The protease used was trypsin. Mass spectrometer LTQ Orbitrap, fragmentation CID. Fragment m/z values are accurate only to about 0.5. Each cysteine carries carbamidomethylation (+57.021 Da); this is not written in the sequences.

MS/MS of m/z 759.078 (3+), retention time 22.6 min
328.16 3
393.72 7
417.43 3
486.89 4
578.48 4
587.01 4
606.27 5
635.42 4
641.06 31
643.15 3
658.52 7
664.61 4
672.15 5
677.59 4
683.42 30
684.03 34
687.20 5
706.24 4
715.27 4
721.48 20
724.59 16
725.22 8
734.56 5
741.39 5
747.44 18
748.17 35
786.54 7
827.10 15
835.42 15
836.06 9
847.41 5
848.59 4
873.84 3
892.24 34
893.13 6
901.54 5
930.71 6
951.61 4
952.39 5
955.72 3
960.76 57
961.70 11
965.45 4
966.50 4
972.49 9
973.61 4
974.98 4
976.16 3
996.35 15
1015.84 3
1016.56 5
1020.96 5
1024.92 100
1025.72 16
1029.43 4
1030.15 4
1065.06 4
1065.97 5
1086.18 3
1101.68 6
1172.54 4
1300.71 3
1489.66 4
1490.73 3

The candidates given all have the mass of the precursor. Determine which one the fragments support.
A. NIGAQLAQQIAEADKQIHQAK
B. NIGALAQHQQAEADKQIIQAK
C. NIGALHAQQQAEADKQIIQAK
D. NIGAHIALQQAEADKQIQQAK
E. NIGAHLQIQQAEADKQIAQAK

E. b and y ions matched: 7 for A, 8 for B, 11 for C, 13 for D and 25 for E.

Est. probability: 99%
Explained peaks: y19²⁺ at 1024.92; y17²⁺ at 960.76; y16²⁺ at 892.24; y17³⁺ at 641.06; y19³⁺ at 683.42; y20³⁺ at 721.48; y18²⁺ at 996.35; y15²⁺ at 835.42; y9 at 972.49; y6 at 658.52; y7 at 786.54; y10 at 1101.68; y8 at 901.54; b8 at 847.41; b6 at 606.27; b7 at 734.56; y11²⁺ at 587.01; y11 at 1172.54; b20²⁺ at 1065.06; y9²⁺ at 486.89; b14 at 1489.66; y9 iso1 at 973.61; y4 at 417.43; b14 iso1 at 1490.73; y12 at 1300.71